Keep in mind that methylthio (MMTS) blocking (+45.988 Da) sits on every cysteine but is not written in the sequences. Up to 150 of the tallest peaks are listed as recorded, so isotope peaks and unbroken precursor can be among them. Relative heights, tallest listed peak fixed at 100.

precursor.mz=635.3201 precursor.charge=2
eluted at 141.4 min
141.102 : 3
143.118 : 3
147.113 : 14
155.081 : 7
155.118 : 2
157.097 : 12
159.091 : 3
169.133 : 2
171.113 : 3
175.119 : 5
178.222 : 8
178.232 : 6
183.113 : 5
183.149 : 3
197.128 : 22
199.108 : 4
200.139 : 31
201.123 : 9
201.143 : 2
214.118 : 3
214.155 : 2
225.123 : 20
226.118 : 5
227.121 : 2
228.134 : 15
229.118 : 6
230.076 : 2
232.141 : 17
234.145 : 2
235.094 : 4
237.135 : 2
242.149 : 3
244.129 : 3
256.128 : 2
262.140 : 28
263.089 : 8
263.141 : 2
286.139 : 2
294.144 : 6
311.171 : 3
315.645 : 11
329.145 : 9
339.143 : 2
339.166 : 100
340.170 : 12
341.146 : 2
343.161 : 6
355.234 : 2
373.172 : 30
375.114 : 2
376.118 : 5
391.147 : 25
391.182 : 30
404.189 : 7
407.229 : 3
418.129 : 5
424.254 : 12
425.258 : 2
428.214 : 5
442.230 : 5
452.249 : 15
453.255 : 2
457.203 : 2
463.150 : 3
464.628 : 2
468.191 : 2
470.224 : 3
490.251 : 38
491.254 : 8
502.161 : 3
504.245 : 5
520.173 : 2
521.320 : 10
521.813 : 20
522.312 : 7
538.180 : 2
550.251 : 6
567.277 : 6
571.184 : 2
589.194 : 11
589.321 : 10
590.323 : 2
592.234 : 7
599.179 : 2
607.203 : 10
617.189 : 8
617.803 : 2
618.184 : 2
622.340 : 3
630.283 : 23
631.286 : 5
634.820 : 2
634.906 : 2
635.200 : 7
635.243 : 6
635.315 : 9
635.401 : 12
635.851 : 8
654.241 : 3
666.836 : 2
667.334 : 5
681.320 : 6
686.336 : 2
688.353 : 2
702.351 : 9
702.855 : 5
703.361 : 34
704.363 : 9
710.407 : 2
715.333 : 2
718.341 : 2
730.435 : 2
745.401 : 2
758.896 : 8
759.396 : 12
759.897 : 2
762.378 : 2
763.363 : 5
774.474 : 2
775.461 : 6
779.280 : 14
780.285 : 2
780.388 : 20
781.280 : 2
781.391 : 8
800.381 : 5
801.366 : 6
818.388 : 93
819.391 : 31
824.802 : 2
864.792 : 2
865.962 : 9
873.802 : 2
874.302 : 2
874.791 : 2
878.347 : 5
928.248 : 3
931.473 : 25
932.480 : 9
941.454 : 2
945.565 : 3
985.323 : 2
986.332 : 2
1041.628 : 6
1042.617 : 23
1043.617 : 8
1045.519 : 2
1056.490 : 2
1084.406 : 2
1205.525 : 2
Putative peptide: [-17.0265]-QLNLDNVVEDK
Confidence in the match: 0.99
Next best: none
Calculated mass: 1268.6248 Da
Precursor error: +0.6 ppm
Matched intensity: 58%
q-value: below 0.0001
Observed mass: 1268.626 Da
Order not fixed by the main ion series: Q1-L2
Annotated peaks: 147.113 y_1, 262.140 y_2, 391.182 y_3, 490.251 y_4, 589.321 y_5, 703.361 y_6, 818.388 y_7, 931.473 y_8, 1045.519 y_9, 225.123 b_2, 339.166 b_3, 452.249 b_4, 567.277 b_5, 681.320 b_6, 780.388 b_7, 244.129 y_2-H2O, 373.172 y_3-H2O, 686.336 y_6-NH3, 800.381 y_7-H2O, 801.366 y_7-NH3, 550.251 b_5-NH3, 762.378 b_7-H2O, 763.363 b_7-NH3, 197.128 a_2, 311.171 a_3, 424.254 a_4, 635.315 parent++, 200.139 internal-LN-CO, 201.123 internal-LD-CO, 214.118 internal-NV, 228.134 internal-LN, 229.118 internal-LD, 230.076 internal-DN, 329.145 internal-DNV, 343.161 internal-NLD, 428.214 internal-DNVV, 442.230 internal-LDNV, 457.203 internal-NLDN, 201.143 internal-LN-CO 13C, 263.141 y_2 13C, 340.170 b_3 13C, 425.258 a_4 13C, 453.255 b_4 13C, 491.254 y_4 13C, 590.323 y_5 13C, 704.363 y_6 13C, 781.391 b_7 13C, 819.391 y_7 13C, 932.480 y_8 13C

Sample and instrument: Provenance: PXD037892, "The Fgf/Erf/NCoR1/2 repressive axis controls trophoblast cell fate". Species: Mus musculus. The sample: strain: TSGFP trophoblast stem cell line; material: trophoblast stem cells; genotype: Tbl1x-3xFlag overexpression; treatment: PD0325901; dose: 3 µM; extract: anti-FLAG co-immunoprecipitation of nuclear extract, on-bead digest; method: Orbitrap Fusion Lumos. Protein cleavage by trypsin. Peptide fragmentation: HCD.